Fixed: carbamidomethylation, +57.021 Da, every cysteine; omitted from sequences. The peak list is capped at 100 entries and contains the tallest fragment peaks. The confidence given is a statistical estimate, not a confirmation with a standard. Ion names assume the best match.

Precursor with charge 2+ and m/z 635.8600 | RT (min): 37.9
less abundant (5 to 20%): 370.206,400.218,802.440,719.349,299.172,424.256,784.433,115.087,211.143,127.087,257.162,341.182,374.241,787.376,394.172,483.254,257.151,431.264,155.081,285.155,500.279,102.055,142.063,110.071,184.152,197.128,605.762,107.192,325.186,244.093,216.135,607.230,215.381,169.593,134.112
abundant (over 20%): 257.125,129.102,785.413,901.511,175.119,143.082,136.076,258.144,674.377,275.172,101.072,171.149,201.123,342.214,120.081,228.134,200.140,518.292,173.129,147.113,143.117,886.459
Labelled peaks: 101.072 is imm. Q; 115.087 is a2; 129.102 is y1-H2O; 143.082 is b2; 147.113 is y1; 257.125 is b3; 257.162 is y2-H2O; 258.144 is y2-NH3; 275.172 is y2; 285.155 is int(VQG); 299.172 is int(ANL); 342.214 is a4; 370.206 is b4; 374.241 is y3; 431.264 is y4; 500.279 is y5-H2O; 518.292 is y5; 674.377 is y7; 784.433 is y8-H2O; 785.413 is y8-NH3; 802.440 is y8; 901.511 is y9
Possible identities:
#1 AANLVQGVSGVQK - 0.99
Mods: none | Elemental formula: C54H95N17O18 | Precursor error: +1.1 ppm

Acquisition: Peptides were generated by digestion with trypsin. MS2 spectra: HCD, acquired on Q Exactive.